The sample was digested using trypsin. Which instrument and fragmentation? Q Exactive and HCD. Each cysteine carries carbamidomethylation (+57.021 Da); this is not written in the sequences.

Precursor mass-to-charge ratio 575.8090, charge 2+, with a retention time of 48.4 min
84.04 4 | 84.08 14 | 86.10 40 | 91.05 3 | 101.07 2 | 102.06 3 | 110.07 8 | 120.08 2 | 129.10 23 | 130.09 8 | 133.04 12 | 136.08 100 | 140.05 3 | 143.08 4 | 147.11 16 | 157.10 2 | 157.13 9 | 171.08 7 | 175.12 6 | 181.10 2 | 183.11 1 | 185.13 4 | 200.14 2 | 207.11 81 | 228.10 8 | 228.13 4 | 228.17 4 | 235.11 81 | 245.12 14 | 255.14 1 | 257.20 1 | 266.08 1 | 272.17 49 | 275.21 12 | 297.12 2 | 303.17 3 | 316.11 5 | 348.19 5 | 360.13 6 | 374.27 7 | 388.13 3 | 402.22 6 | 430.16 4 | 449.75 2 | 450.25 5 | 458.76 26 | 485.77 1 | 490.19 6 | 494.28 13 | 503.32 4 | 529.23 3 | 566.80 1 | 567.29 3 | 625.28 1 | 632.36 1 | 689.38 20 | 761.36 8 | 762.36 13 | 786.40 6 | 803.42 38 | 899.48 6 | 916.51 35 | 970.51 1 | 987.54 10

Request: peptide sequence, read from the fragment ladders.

The 2+ precursor at m/z 575.8090 corresponds to a neutral mass of 1149.603 Da.

y ions read from the C-terminal end; the starting point is water plus a proton (19.018):
y1 147.11: +128.09 = K
y2 275.21: +128.10 = K
y3 374.27: +99.06 = V
y4 503.32: +129.05 = E
y5 632.36: +129.04 = E
y6 689.38: +57.02 = G
y7 803.42: +114.04 = N
y8 916.51: +113.09 = L/I
y9 987.54: +71.03 = A
From the final y ion to the whole peptide (MH+): 163.07 = Y

The b series goes from the N-terminus, and its starting value is a proton (1.007):
b2 235.11: +234.10 = tentatively A + Y, or F + S, or H + P, order unknown
b3 348.19: +113.08 = L/I

The matched sequence, YALNGEEVKK, has a theoretical mass of 1149.603 Da. Caveat: nothing in these steps tells L from I.

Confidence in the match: 0.99
Peak labels:
136.08 immonium Y
235.11 b2
207.11 a2
86.10 immonium L/I
803.42 y7
916.51 y8
458.76 y8++
129.10 y1-H2O
689.38 y6
147.11 y1
84.08 immonium K-NH3
494.28 y9++
275.21 y2
987.54 y9
157.13 int. AL-CO
130.09 y1-NH3
374.27 y3
786.40 y7-NH3
899.48 y8-NH3
402.22 y7++
348.19 b3
316.11 int. GEE
450.25 y8-NH3++
228.13 int. LN
503.32 y4
185.13 int. AL
430.16 int. NGEE
84.04 immonium E-H2O
228.17 int. VK
567.29 precursor-NH3++
102.06 immonium E
449.75 y8-H2O++
200.14 int. LN-CO
485.77 y9-NH3++
632.36 y5
970.51 y9-NH3
257.20 y2-H2O
566.80 precursor-H2O++